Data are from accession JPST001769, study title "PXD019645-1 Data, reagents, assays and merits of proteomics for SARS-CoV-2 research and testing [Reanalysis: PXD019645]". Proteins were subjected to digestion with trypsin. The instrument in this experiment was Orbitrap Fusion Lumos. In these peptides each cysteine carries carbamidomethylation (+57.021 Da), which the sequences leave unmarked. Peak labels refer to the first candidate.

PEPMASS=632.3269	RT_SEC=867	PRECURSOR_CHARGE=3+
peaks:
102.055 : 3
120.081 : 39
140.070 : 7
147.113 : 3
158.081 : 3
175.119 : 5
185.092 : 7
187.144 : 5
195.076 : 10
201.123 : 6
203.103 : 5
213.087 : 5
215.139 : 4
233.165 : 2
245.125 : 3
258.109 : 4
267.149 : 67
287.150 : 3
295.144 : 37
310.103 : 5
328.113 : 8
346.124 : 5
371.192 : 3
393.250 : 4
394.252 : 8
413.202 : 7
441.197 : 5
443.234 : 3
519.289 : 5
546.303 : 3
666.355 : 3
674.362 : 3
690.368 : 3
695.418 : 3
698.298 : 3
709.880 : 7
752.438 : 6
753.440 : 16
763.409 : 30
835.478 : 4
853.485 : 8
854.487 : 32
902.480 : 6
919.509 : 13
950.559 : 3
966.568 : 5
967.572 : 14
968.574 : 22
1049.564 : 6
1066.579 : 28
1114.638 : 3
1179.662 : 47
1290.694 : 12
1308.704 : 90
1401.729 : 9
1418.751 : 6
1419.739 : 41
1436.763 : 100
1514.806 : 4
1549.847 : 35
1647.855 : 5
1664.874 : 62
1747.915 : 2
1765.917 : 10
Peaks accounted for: 175.119 [y1 +R], 519.289 [y5], 666.355 [y6 +F], 763.409 [y7 +P], 919.509 [y8 +R], 1066.579 [y9 +F], 1179.662 [y10 +L], 1308.704 [y11 +E], 1436.763 [y12 +Q], 1549.847 [y13 +L], 1664.874 [y14 +D], 1765.917 [y15 +T], 346.124 [b3 +ETD], 245.125 [y2-NH3], 902.480 [y8-NH3], 1290.694 [y11-H2O], 1418.751 [y12-H2O], 1419.739 [y12-NH3], 709.880 [y12-H2O^2], 1647.855 [y14-NH3], 1747.915 [y15-H2O], 213.087 [b2-H2O], 328.113 [b3-H2O], 441.197 [b4-H2O], 698.298 [b6-H2O], 102.055 [a1], 203.103 [a2], 201.123 [int SI], 258.109 [int QE], 371.192 [int LQE], 546.303 [int ELFR], 120.081 [imm(F)]
Best hit: ETDLQELFRPFGSISR
P(correct): 0.99
PTMs: none; Calculated monoisotopic mass: 1893.9585 Da; Share of listed intensity explained: 65%; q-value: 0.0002; Stretches of unproven order: G12-S15